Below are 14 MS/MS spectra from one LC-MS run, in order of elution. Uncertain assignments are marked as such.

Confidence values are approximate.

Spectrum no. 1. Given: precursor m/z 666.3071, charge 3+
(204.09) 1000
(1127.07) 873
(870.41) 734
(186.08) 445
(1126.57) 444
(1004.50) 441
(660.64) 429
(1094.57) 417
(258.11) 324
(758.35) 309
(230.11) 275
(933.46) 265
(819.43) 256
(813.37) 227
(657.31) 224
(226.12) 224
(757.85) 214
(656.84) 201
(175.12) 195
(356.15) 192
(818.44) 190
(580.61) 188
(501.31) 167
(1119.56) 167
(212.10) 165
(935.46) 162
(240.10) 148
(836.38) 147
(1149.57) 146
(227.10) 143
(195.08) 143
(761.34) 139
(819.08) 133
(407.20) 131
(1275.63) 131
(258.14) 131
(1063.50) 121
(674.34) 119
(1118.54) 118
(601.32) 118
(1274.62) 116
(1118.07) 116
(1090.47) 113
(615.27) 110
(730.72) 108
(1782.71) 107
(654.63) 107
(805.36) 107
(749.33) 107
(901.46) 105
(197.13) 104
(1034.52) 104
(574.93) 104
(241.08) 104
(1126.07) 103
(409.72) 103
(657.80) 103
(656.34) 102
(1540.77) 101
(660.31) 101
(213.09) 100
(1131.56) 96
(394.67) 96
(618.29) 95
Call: QEPQGQEHQVDNTVMEK
Chance of being right: 90%
PTMs: none | Chemical formula: C81H129N25O32S | Monoisotopic mass: 1995.8956 Da | Mass error: +1.9 ppm | From protein: Angiomotin-like protein 1 (AMOTL1, Q8IY63) | Observed mass: 1995.899 Da
Peak annotations: 230.11 a2, 240.10 b2-H2O, 241.08 b2-NH3, 258.11 b2, 258.14 y2-H2O, 407.20 y3, 580.61 y15^3+, 660.31 prec-H2O^3+, 660.64 prec-NH3^3+, 749.33 y13-NH3^2+, 757.85 y13^2+, 758.35 y13^2+ isotope, 813.37 y14-NH3^2+, 836.38 y7, 870.41 y15^2+, 935.46 y8, 1063.50 y9

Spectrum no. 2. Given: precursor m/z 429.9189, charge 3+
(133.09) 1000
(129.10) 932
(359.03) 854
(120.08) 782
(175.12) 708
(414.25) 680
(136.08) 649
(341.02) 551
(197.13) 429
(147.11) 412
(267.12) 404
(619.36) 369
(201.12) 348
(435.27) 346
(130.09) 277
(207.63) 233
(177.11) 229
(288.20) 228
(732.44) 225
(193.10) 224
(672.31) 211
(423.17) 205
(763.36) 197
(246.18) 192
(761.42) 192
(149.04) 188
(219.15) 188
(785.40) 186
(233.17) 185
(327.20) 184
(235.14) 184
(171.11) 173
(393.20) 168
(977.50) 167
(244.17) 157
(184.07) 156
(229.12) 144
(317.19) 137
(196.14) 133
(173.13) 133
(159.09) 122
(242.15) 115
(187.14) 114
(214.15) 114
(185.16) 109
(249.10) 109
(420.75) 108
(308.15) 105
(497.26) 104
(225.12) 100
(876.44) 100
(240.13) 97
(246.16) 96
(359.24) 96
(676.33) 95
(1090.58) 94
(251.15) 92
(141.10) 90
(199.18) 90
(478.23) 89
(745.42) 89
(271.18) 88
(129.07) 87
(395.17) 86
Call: KTVFSPTLPAAR
Chance of being right: 90%
PTMs: none | Chemical formula: C59H98N16O16 | Monoisotopic mass: 1286.7347 Da | Mass error: +0.2 ppm | From protein: Zinc finger CCCH-type antiviral protein 1 (ZC3HAV1, Q7Z2W4) | Observed mass: 1286.735 Da
Peak annotations: 120.08 immonium F, 175.12 y1, 207.63 y4^2+, 246.16 y2, 317.19 y3, 414.25 y4, 761.42 b7

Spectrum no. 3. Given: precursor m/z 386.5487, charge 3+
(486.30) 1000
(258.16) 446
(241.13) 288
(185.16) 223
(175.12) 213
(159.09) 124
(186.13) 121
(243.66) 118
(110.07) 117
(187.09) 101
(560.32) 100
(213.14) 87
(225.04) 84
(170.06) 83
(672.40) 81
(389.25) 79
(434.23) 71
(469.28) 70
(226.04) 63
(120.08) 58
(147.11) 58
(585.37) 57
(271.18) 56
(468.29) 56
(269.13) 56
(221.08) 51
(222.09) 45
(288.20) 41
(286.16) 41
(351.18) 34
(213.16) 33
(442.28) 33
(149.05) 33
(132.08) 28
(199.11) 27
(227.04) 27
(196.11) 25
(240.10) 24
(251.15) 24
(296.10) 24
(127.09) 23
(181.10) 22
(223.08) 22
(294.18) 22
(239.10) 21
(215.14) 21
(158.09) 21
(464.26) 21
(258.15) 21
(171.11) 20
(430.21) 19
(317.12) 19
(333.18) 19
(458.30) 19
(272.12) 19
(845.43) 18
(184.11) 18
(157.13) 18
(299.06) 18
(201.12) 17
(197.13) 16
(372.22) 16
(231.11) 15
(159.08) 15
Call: NVHLFITGEK
Chance of being right: 90%
PTMs: none | Chemical formula: C53H84N14O15 | Monoisotopic mass: 1156.6241 Da | Mass error: +0.2 ppm | From protein: U3 small nucleolar RNA-associated protein 25 homolog (UTP25, Q68CQ4) | Observed mass: 1156.624 Da
Peak annotations: 110.07 immonium H, 120.08 immonium F, 147.11 y1, 258.15 y2-H2O, 333.18 y3, 351.18 b3, 434.23 y4, 464.26 b4

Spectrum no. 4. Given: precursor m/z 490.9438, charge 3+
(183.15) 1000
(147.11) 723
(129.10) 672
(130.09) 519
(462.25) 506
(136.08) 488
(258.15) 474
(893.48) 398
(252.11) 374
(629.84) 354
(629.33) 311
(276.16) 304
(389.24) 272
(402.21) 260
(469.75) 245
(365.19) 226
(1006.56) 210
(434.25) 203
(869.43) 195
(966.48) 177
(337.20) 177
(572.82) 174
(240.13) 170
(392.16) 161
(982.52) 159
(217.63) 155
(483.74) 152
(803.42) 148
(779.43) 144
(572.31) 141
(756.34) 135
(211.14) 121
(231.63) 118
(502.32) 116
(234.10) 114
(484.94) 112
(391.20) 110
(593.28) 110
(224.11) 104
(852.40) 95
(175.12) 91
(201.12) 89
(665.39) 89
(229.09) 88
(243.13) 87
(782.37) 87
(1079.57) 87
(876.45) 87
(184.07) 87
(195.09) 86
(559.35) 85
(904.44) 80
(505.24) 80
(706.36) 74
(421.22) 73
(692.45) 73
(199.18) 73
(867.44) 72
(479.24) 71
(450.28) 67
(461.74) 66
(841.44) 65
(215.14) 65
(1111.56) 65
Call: unidentified
Observed mass: 1469.810 Da

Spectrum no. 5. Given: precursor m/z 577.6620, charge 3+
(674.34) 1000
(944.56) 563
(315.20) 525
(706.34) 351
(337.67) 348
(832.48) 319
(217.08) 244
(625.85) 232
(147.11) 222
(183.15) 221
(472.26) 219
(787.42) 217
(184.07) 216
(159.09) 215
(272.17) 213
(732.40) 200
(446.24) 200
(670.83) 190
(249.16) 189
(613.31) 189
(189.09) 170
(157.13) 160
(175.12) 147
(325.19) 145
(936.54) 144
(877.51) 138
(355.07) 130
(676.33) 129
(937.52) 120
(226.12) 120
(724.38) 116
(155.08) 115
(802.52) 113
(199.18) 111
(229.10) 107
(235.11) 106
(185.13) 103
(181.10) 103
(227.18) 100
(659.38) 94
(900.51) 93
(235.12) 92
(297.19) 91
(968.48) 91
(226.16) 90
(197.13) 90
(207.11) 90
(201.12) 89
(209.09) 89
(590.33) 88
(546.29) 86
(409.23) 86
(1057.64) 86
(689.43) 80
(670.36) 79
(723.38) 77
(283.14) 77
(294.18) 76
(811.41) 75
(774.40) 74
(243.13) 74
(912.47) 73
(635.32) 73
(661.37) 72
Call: GPTPKPPGVILPMMPAK
Chance of being right: 99%
PTMs: none | Chemical formula: C80H135N19O19S2 | Monoisotopic mass: 1729.9623 Da | Mass error: +1.1 ppm | From protein: SH3 and PX domain-containing protein 2B (SH3PXD2B, A1X283) | Observed mass: 1729.964 Da
Peak annotations: 147.11 y1, 155.08 b2, 201.12 y2-NH3, 297.19 y3-H2O, 315.20 y3, 337.67 y6^2+, 446.24 y4, 625.85 y12^2+, 674.34 y6, 732.40 b8, 787.42 y7, 900.51 y8, 944.56 b10, 1057.64 b11

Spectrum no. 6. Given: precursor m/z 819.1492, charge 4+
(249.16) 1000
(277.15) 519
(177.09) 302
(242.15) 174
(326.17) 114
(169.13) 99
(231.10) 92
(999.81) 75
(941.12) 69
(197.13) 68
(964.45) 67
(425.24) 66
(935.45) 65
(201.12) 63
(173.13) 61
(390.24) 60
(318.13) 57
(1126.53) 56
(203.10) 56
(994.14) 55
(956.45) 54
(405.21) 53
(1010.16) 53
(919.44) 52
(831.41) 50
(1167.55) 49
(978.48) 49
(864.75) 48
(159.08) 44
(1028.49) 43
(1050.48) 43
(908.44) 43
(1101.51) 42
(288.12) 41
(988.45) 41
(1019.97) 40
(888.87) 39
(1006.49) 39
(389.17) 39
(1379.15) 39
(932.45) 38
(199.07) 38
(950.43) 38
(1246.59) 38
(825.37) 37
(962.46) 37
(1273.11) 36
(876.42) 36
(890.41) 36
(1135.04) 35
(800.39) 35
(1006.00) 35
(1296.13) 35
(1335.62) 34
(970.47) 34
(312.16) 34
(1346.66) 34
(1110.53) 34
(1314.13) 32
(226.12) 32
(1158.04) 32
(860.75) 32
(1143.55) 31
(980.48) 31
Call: LYLQMWEHYAAGNKPDHM(+15.99)IKPVEVTESA
Chance of being right: 85%
PTMs: oxidation on M18 | Chemical formula: C147H221N37O44S2 | Monoisotopic mass: 3272.5635 Da | Mass error: +1.3 ppm | From protein: UDP-N-acetylglucosamine--peptide N-acetylglucosaminyltransferase 110 kDa subunit (OGT, O15294) | Observed mass: 3272.568 Da
Peak annotations: 159.08 y2-H2O, 169.13 int. PV-CO, 173.13 int. VT-CO, 177.09 y2, 197.13 int. PV, 201.12 int. VT, 203.10 int. TE-CO, 231.10 int. TE, 242.15 int. LQ, 249.16 a2, 277.15 b2, 288.12 y3-H2O, 318.13 int. MW, 326.17 int. PVE, 389.17 y4-H2O, 390.24 b3, 405.21 int. YLQ, 425.24 int. PVEV, 831.41 y8, 919.44 y24^3+, 964.45 b7, 999.81 y26^3+, 1101.51 b8, 1158.04 b19^2+, 1335.62 b10

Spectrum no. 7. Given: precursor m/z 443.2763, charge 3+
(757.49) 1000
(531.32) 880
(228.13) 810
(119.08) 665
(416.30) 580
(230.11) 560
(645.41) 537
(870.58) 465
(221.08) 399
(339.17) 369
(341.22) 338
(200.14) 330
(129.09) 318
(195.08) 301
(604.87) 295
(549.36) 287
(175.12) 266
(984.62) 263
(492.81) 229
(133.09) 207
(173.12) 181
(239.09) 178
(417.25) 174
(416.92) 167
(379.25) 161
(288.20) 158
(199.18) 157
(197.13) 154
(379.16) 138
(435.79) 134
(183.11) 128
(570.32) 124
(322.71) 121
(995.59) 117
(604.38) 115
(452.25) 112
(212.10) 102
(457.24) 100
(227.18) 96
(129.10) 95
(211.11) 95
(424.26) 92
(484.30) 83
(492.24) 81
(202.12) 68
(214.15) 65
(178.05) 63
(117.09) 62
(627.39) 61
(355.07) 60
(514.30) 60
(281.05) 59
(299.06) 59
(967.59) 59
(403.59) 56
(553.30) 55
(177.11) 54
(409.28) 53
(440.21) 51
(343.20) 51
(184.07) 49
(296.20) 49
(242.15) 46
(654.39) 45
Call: unknown
Observed mass: 1326.807 Da
Seems to contain ions of: TQLNLLLDKLR/3 at m/z 442.94, with 175.12 y1, 230.11 b2, 288.20 y2, 343.20 b3, 416.30 y3, 457.24 b4, 531.32 y4, 570.32 b5, 757.49 y6, 870.58 y7, 984.62 y8

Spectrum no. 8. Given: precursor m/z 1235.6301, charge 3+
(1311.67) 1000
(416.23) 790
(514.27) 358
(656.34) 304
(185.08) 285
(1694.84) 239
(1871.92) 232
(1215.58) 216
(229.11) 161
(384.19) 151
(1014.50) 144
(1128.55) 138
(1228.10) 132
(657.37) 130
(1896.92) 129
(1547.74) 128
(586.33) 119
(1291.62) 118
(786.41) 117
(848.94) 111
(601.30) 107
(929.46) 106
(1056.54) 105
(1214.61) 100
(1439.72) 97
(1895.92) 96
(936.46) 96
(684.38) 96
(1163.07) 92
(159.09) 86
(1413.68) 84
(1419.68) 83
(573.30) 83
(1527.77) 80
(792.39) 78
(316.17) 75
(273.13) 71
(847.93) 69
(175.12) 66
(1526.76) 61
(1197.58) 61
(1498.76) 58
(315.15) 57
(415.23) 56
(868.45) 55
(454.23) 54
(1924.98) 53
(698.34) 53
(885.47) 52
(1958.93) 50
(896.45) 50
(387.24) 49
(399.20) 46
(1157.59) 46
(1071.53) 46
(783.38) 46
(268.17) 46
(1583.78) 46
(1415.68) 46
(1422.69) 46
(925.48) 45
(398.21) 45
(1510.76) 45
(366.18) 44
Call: WQLSDRVEGGSPTLGLLGGSPSAQPGTGNVEAGIPSGR
Chance of being right: 99%
PTMs: none | Chemical formula: C158H254N48O55 | Monoisotopic mass: 3703.8554 Da | Mass error: +3.5 ppm | From protein: Inositol-trisphosphate 3-kinase B (ITPKB, P27987) | Observed mass: 3703.868 Da
Peak annotations: 159.09 immonium W, 175.12 y1, 268.17 int. GIP, 315.15 b2, 384.19 int. PSAQ, 398.21 y4-H2O, 399.20 y4-NH3, 416.23 y4, 586.33 y6, 656.34 y14^2+, 657.37 y7, 698.34 b13-H2O^2+, 783.38 b15-H2O^2+, 786.41 y8, 792.39 b15^2+, 847.93 y18^2+, 848.94 b16^2+, 868.45 y9-NH3, 925.48 b18-NH3^2+, 1014.50 b8, 1056.54 y11, 1071.53 b9, 1128.55 b10, 1157.59 y12, 1214.61 y13, 1215.58 b11, 1311.67 y14, 1413.68 b13, 1422.69 y15-NH3, 1439.72 y15, 1498.76 a14, 1510.76 y16, 1526.76 b14, 1527.77 b14 isotope, 1583.78 b15, 1694.84 y18, 1895.92 y21, 1896.92 y21 isotope

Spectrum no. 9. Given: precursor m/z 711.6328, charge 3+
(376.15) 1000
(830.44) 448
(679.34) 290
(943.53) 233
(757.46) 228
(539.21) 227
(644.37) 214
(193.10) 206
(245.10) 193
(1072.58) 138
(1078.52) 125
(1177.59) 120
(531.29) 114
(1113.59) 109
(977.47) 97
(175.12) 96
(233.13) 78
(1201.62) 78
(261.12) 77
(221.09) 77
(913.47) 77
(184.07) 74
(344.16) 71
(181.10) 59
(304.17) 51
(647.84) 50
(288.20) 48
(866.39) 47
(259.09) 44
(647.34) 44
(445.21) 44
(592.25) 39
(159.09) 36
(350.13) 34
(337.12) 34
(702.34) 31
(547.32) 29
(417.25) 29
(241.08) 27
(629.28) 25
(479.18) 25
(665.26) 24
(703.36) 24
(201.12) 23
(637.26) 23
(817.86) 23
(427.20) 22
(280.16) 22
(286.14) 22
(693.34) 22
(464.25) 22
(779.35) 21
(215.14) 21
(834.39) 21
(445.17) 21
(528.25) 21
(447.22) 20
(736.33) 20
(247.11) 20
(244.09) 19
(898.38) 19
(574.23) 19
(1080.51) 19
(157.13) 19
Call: none found
Observed mass: 2131.877 Da

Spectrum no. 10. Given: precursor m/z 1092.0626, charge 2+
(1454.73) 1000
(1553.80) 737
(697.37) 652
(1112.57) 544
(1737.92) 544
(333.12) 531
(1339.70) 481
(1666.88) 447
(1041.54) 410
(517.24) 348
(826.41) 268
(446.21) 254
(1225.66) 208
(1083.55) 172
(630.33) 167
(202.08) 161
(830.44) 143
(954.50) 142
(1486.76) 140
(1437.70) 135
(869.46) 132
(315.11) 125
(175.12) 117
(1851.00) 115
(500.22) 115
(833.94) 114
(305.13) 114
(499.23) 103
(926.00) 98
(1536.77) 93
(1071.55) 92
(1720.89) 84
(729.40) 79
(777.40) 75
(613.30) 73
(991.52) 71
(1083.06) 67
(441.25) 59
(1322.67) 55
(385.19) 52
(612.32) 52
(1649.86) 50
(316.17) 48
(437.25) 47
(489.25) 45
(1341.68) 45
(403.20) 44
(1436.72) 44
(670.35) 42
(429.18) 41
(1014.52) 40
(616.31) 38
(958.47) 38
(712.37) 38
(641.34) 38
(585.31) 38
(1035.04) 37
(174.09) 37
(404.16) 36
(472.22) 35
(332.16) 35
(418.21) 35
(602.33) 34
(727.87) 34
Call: NSMIALVDNLASKEPYYVR
Chance of being right: 99%
PTMs: none | Chemical formula: C97H155N25O30S | Monoisotopic mass: 2182.1092 Da | Mass error: +0.6 ppm | From protein: Unconventional myosin-Id (MYO1D, O94832) | Observed mass: 2182.111 Da
Peak annotations: 174.09 a2, 175.12 y1, 202.08 b2, 305.13 a3, 315.11 b3-H2O, 316.17 int. MIA, 332.16 int. SMI, 333.12 b3, 403.20 int. SMIA, 418.21 a4, 429.18 b4-NH3, 437.25 y3, 446.21 b4, 489.25 a5, 499.23 b5-H2O, 500.22 b5-NH3, 517.24 b5, 602.33 a6, 612.32 b6-H2O, 613.30 b6-NH3, 630.33 b6, 670.35 y11^2+, 697.37 y5, 712.37 b7-NH3, 727.87 y12^2+, 729.40 b7, 777.40 y13^2+, 826.41 y6, 833.94 y14^2+, 869.46 y15^2+, 926.00 y16^2+, 954.50 y7, 958.47 b9, 991.52 y17^2+, 1035.04 y18^2+, 1041.54 y8, 1071.55 b10, 1083.06 prec-H2O^2+, 1083.55 prec-NH3^2+, 1112.57 y9, 1225.66 y10, 1322.67 y11-NH3, 1339.70 y11, 1436.72 y12-H2O, 1437.70 y12-NH3, 1454.73 y12, 1486.76 b14, 1536.77 y13-NH3, 1553.80 y13, 1649.86 y14-NH3, 1666.88 y14, 1720.89 y15-NH3, 1737.92 y15, 1851.00 y16

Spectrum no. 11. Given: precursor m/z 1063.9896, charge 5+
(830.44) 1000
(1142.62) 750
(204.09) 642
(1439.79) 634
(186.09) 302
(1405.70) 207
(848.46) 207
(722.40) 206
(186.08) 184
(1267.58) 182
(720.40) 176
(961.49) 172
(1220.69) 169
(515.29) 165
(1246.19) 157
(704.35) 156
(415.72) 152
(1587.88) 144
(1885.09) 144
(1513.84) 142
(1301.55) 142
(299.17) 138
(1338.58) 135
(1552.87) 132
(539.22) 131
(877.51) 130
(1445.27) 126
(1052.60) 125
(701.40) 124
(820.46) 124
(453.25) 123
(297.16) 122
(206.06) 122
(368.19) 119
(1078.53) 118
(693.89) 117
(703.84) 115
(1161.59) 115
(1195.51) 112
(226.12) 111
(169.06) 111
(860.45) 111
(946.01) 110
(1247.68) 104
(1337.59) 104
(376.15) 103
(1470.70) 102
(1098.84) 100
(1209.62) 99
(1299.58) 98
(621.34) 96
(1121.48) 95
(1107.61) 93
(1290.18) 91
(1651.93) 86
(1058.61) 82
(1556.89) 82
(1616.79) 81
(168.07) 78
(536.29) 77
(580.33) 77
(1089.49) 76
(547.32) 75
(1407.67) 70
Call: not identified
Observed mass: 5314.912 Da

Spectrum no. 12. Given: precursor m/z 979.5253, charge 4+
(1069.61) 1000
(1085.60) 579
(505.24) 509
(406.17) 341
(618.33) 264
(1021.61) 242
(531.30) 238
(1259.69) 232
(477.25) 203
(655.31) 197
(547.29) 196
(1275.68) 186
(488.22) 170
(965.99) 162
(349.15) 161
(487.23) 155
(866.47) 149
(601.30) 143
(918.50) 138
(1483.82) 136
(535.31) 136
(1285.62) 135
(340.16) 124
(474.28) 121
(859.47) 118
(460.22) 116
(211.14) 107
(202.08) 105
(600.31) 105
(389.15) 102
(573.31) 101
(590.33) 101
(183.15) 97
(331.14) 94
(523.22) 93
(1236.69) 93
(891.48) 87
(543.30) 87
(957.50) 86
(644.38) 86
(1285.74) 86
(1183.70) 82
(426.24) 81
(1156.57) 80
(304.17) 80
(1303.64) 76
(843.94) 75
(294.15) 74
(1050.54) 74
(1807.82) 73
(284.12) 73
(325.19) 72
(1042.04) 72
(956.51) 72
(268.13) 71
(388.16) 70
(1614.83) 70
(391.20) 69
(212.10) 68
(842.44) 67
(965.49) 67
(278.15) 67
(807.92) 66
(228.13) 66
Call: NSFGVIPSTPLAIHTPLM(+15.99)PNQSIDVSLPLNTLGPVMK
Chance of being right: 90%
PTMs: oxidation on M18 | Chemical formula: C176H288N44O52S2 | Monoisotopic mass: 3914.0686 Da | Mass error: +0.9 ppm | From protein: AP-2 complex subunit beta (AP2B1, P63010) | Observed mass: 3914.072 Da
Peak annotations: 183.15 int. IP-CO, 202.08 b2, 211.14 int. IP, 212.10 int. PN, 228.13 int. LN, 278.15 y2, 304.17 int. FGV, 325.19 int. PLN, 331.14 b3-H2O, 340.16 int. PNQ, 349.15 b3, 388.16 b4-H2O, 389.15 b4-NH3, 391.20 int. SFGV, 406.17 b4, 426.24 int. PLNT, 474.28 y4, 477.25 a5, 487.23 b5-H2O, 488.22 b5-NH3, 505.24 b5, 531.30 y5, 535.31 y10^2+, 590.33 a6, 600.31 b6-H2O, 601.30 b6-NH3, 618.33 b6, 644.38 y6, 655.31 int. PNQSID, 859.47 y8, 1069.61 y10, 1483.82 y14

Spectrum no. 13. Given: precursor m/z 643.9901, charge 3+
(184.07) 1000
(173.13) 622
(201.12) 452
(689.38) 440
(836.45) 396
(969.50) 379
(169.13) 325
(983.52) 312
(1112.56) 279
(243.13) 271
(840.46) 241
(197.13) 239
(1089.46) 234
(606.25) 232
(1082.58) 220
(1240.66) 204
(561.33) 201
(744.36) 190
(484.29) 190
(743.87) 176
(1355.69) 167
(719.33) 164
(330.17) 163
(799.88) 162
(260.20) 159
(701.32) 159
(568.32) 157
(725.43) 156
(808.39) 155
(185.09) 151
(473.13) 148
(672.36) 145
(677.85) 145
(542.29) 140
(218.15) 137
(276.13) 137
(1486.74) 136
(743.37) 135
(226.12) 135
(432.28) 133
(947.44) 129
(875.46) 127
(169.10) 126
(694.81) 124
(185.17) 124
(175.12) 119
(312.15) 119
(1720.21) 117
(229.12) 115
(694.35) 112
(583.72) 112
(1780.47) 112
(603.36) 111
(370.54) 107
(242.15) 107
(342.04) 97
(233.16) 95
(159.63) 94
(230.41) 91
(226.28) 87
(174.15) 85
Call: LSM(+15.99)EELVEFFQETLAK
Chance of being right: 95%
PTMs: oxidation on M3 | Chemical formula: C87H136N18O29S | Monoisotopic mass: 1928.9441 Da | Mass error: +2.2 ppm | From protein: USP6 N-terminal-like protein (USP6NL, Q92738) | Observed mass: 1928.948 Da
Peak annotations: 173.13 a2, 201.12 b2, 218.15 y2, 432.28 y4, 561.33 y5, 606.25 b5, 672.36 y6-NH3, 689.38 y6, 701.32 b6-H2O, 719.33 b6, 836.45 y7, 947.44 b8, 983.52 y8, 1112.56 y9

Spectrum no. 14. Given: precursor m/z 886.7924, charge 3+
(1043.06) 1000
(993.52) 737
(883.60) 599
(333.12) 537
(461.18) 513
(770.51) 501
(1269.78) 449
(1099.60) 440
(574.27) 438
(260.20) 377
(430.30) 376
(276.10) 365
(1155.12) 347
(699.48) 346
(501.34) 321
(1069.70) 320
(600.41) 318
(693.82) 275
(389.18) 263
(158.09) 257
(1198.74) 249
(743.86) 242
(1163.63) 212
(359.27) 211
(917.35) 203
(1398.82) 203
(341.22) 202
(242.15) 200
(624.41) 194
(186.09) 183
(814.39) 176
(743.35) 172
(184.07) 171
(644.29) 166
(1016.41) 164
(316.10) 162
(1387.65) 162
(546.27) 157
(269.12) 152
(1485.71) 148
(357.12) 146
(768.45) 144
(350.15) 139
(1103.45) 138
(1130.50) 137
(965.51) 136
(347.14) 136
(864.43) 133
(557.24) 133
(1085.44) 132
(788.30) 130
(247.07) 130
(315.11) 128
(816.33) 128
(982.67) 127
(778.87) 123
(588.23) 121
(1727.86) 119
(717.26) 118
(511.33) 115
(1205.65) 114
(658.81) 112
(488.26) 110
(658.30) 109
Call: NAM(+15.99)QIVGFMDHEAESVLAVVAAVLK
Chance of being right: 99%
PTMs: oxidation on M3 | Chemical formula: C117H192N30O36S2 | Monoisotopic mass: 2657.3557 Da | Mass error: -0.1 ppm | From protein: Unconventional myosin-Ib (MYO1B, O43795) | Observed mass: 2657.355 Da
Peak annotations: 158.09 a2, 186.09 b2, 242.15 int. QI, 247.07 int. MD, 260.20 y2, 269.12 b3-CH4SO, 276.10 int. M(+15.99)Q, 315.11 b3-H2O, 316.10 b3-NH3, 333.12 b3, 341.22 int. QIV, 347.14 int. AM(+15.99)Q, 359.27 y3, 389.18 int. M(+15.99)QI, 430.30 y4, 461.18 b4, 488.26 int. M(+15.99)QIV, 501.34 y5, 546.27 a5, 557.24 b5-NH3, 574.27 b5, 600.41 y6, 699.48 y7, 768.45 y15^2+, 770.51 y8, 883.60 y9, 982.67 y10, 993.52 y19^2+, 1043.06 y20^2+, 1069.70 y11, 1099.60 y21^2+, 1155.12 y22-NH3^2+, 1163.63 y22^2+, 1198.74 y12, 1269.78 y13, 1398.82 y14

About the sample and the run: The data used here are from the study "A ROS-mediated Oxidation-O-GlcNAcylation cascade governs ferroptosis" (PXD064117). Derived from Homo sapiens. The study examines how ferroptosis-induced reactive oxygen species oxidise and activate O-GlcNAc transferase (OGT), which O-GlcNAcylates FOXK2 to drive SLC7A11 transcription and ferroptosis resistance in hepatocellular carcinoma. Immunoprecipitated FOXK2 and gel-purified OGT were digested and analysed by LC-MS/MS to map O-GlcNAcylation and oxidation sites. Sample details: material: gel band of OGT protein; extract: SDS-PAGE in-gel trypsin digest. Digested with trypsin. These are HCD spectra acquired on Orbitrap Fusion Lumos.